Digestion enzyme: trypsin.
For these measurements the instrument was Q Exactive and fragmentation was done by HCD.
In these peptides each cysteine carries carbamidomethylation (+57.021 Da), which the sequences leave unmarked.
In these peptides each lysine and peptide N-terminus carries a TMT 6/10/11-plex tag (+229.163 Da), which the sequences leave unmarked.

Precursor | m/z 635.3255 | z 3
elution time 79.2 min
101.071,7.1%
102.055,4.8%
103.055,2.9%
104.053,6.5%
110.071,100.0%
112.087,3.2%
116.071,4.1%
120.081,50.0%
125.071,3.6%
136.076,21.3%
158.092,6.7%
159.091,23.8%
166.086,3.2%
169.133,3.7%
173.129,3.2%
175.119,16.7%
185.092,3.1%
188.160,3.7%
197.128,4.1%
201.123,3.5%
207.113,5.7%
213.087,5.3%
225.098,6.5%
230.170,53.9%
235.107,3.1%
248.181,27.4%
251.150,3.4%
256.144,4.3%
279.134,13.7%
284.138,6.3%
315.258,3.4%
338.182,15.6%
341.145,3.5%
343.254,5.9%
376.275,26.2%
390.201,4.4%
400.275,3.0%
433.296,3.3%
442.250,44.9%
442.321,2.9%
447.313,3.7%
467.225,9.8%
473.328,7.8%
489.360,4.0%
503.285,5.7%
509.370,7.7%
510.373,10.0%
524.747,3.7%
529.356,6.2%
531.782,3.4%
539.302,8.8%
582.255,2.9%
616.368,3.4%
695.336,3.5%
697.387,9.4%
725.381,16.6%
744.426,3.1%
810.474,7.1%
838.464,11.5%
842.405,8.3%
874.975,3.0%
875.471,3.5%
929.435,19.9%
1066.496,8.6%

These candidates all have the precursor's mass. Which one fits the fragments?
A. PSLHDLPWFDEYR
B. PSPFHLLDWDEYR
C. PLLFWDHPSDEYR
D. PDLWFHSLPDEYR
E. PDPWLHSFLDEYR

E

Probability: 0.99
Peak assignments: 175.119 y1+ +R; 338.182 y2+ +Y; 467.225 y3+ +E; 582.255 y4+ +D; 695.336 y5+ +L; 842.405 y6+ +F; 929.435 y7+ +S; 1066.496 y8+ +H; 442.250 b2+ +PD; 539.302 b3+ +P; 725.381 b4+ +W; 838.464 b5+ +L; 531.782 b7++ +HS; 158.092 y1-NH3+; 524.747 y8-H2O++; 697.387 a4+; 810.474 a5+; 185.092 int. DP-CO; 207.113 int. SF-CO; 213.087 int. DP; 225.098 int. HS; 235.107 int. SF; 251.150 int. LH; 256.144 int. PW-CO; 284.138 int. PW; 102.055 immonium E; 110.071 immonium H; 112.087 immonium R-NH3; 120.081 immonium F; 136.076 immonium Y; 159.091 immonium W; 230.170 tag ion